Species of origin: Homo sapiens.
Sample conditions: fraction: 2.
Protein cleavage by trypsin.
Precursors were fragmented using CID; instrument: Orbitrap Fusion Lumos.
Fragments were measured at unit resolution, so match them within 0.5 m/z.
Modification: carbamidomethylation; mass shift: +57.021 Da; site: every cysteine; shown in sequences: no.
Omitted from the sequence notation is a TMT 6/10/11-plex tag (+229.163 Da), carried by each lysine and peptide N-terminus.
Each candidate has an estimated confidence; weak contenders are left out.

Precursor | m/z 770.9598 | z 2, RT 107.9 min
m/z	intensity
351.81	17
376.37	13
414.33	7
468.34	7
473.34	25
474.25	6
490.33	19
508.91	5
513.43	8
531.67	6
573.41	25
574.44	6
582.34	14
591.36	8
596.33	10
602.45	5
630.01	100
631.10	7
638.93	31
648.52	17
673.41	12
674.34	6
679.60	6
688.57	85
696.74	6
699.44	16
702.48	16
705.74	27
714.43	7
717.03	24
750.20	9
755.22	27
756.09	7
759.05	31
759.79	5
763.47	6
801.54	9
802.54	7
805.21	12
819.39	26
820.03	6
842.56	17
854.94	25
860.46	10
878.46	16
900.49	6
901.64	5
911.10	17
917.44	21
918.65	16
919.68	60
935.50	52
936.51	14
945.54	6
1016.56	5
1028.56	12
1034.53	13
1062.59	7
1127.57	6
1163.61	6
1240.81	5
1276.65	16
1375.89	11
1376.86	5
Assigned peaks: y1 +K at 376.37; y3 +GY at 596.33; y5 +FV at 842.56; y7 +AD at 1028.56; y8 +V at 1127.57; y9 +L at 1240.81; b2 +AL at 414.33; b3 +V at 513.43; b5 +AD at 699.44; b7 +FV at 945.54
Proposed sequence: ALVADFVGYK
Assignment confidence: 90%
Chemical formula: C68[13C]8H119N13[15N]2O18
Monoisotopic mass: 1539.9067 Da
Share of listed intensity explained: 10%
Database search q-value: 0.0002
Order not shown by the fragments: A4-D5, F6-V7, G8-Y9